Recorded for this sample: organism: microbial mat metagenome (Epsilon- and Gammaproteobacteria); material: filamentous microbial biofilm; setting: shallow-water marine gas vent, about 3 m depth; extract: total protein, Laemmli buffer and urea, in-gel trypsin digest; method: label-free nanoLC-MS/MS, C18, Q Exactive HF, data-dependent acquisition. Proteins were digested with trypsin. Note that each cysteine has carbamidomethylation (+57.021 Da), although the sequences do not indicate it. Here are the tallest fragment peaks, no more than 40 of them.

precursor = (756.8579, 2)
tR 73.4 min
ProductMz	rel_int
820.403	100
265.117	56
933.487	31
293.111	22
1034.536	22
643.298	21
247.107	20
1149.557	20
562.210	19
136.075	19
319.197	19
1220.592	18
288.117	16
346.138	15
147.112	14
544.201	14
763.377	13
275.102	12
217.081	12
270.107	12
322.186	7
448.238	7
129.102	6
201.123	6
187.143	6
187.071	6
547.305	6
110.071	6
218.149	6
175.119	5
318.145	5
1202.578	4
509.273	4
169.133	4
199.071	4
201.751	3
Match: EYADTLGTDVETAK (prob. 99%)
PTMs: none | Molecular formula: C64H101N15O27 | Theoretical neutral mass: 1511.6991 Da | Error: +1.4 ppm | Intensity explained: 83% | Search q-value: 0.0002 | Stretches of unproven order: E1-Y2, T8-D9
Fragment assignments: 820.403 is y8, 265.117 is a2, 933.487 is y9, 293.111 is b2, 1034.536 is y10, 1149.557 is y11, 562.210 is b5-H2O, 136.075 is Imm-Y, 319.197 is y3, 1220.592 is y12, 288.117 is internal-ADT, 346.138 is b3-H2O, 147.112 is y1, 763.377 is y7, 275.102 is b2-H2O, 217.081 is internal-DT, 270.107 is internal-ADT-H2O, 448.238 is y4, 129.102 is y1-H2O, 201.123 is y2-NH3, 187.071 is internal-AD, 547.305 is y5, 218.149 is y2, 1202.578 is y12-H2O, 199.071 is internal-DT-H2O